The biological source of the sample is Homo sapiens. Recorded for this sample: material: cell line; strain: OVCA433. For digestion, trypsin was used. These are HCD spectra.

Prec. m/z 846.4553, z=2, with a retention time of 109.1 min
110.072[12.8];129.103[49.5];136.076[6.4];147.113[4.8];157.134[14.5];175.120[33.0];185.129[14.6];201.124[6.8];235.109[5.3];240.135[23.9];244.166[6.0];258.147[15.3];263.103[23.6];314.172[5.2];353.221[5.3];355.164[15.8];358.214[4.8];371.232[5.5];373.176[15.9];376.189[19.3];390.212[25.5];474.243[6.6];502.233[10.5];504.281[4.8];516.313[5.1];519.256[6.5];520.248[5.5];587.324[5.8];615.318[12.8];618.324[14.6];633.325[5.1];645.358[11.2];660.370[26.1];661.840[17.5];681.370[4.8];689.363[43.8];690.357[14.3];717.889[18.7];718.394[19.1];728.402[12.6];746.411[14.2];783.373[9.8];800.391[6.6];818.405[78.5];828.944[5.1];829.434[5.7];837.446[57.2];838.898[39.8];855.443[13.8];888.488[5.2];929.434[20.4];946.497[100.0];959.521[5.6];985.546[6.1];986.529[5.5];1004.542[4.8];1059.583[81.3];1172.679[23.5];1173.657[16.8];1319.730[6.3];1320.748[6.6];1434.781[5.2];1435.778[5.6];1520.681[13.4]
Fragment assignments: {"y1": 175.120, "int DF-28": 235.109, "b2-18": 240.135, "b2": 258.147, "int DF": 263.103, "int LKE-18": 353.221, "b3-18": 355.164, "int LKE": 371.232, "b3": 373.176, "int DFL": 376.189, "y3": 390.212, "b4-18": 502.233, "int KDFL": 504.281, "y4": 519.256, "b4": 520.248, "b10^2+": 587.324, "b5-18": 615.318, "y5": 618.324, "b5": 633.325, "y11^2+": 660.370, "y6": 689.363, "y12^2+": 717.889, "y12^2+ isotope": 718.394, "b6-18": 728.402, "b6": 746.411, "y7-18": 800.391, "y7": 818.405, "parent-18^2+": 837.446, "y8": 946.497, "b8-18": 985.546, "b8-17": 986.529, "y9": 1059.583, "y10": 1172.679, "b10": 1173.657, "y11": 1319.730, "y12": 1434.781, "y12 isotope": 1435.778}
Putative peptide: EKDFLLKEAVESQR
Confidence in the match: 99%
Monoisotopic mass: 1690.8890 Da | Explained intensity: 71% | Cleavages seen: 11 of 13 | Measured neutral mass: 1690.896 Da